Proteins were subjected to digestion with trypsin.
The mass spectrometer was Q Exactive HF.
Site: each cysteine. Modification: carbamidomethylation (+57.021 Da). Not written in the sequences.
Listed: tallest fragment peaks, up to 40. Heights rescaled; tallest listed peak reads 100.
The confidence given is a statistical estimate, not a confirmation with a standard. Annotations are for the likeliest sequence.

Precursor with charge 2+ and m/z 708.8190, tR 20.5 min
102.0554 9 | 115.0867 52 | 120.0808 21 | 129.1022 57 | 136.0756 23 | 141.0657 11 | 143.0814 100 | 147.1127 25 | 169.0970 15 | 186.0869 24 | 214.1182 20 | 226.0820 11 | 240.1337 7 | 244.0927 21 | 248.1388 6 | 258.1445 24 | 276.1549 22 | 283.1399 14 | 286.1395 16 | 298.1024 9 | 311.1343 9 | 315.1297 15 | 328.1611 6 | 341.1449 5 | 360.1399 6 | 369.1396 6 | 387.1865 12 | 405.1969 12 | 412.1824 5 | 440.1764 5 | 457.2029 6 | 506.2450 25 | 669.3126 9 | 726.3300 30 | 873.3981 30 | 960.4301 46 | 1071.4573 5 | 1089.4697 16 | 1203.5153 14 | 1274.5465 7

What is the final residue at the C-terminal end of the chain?
Lysine, i.e. K.

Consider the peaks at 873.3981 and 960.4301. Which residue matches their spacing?
The two peaks differ by 87.0320; this matches serine (S), residue mass 87.0320.

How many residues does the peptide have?
13 amino acid residues.

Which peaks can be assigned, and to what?
147.1127 y_1, 276.1549 y_2, 405.1969 y_3, 506.2450 y_4, 669.3126 y_5, 726.3300 y_6, 873.3981 y_7, 960.4301 y_8, 1089.4697 y_9, 1203.5153 y_10, 1274.5465 y_11, 143.0814 b_2, 214.1182 b_3, 328.1611 b_4, 457.2029 b_5, 129.1022 y_1-H2O, 258.1445 y_2-H2O, 387.1865 y_3-H2O, 1071.4573 y_9-H2O, 311.1343 b_4-NH3, 440.1764 b_5-NH3, 115.0867 a_2, 186.0869 internal AN, 226.0820 internal NE-H2O, 244.0927 internal NE, 315.1297 internal ANE, 360.1399 internal TEE, 102.0554 immonium E, 120.0808 immonium F, 136.0756 immonium Y

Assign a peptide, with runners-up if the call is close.
AAANESFGYTEEK (secure, 99%)

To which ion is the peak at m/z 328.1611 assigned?
m/z 328.1611 is due to b_4, that is, the first 4 residues (AAAN), charge 1+.

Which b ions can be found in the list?
b2, b3, b4 and b5.

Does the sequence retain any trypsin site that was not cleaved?
There are none.

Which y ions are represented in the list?
y1, y2, y3, y4, y5, y6, y7, y8, y9, y10 and y11.